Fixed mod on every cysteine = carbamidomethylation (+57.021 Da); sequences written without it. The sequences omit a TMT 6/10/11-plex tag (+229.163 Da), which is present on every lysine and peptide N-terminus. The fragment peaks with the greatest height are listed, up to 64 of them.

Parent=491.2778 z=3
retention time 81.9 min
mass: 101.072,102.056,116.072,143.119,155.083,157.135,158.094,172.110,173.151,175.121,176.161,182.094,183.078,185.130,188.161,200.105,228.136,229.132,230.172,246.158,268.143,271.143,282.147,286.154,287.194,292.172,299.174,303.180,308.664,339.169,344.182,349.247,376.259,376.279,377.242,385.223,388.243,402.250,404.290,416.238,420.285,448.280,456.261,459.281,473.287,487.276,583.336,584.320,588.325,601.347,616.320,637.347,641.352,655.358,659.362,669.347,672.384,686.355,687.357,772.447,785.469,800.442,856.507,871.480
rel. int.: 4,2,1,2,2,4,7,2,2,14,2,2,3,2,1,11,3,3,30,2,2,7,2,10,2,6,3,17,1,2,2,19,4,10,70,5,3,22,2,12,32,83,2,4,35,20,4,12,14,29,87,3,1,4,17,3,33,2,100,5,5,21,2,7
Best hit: GEAEALAQAVGAR
Estimated confidence: 0.99
Elemental formula: C59[13C]4H107N18[15N]O21
Monoisotopic mass: 1470.7993 Da
Precursor mass error: +8.3 ppm
Backbone bonds with an ion: 12 of 12
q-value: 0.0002
Species: Desulfitobacterium hafniense
Precursor neutral mass: 1470.812 Da
Assigned peaks: 101.072 imm. Q | 102.056 imm. E | 157.135 internal-AL-CO | 158.094 y1-NH3 | 172.110 internal-AQ-CO | 175.121 y1 | 185.130 internal-AL | 200.105 internal-AQ | 228.136 internal-AVG | 229.132 y2-NH3 | 230.172 intact tag | 246.158 y2 | 271.143 internal-AQA | 286.154 y3-NH3 | 287.194 b1 | 299.174 internal-QAV | 303.180 y3 | 385.223 y4-NH3 | 388.243 a2 | 402.250 y4 | 416.238 b2 | 456.261 y5-NH3 | 459.281 a3 | 473.287 y5 | 487.276 b3 | 584.320 y6-NH3 | 588.325 a4 | 601.347 y6 | 616.320 b4 | 655.358 y7-NH3 | 659.362 a5 | 669.347 b5-H2O | 672.384 y7 | 687.357 b5 | 772.447 a6 | 785.469 y8 | 800.442 b6 | 856.507 y9 | 871.480 b7

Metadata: The sample was prepared from Desulfitobacterium hafniense DCB-2. Sample conditions: strain: DCB-2; material: cells; extract: OFF-Gel peptide fraction; fraction: 01. Peptides were produced with trypsin as the protease. Instrument used: Orbitrap Fusion Lumos. Fragmentation used: HCD.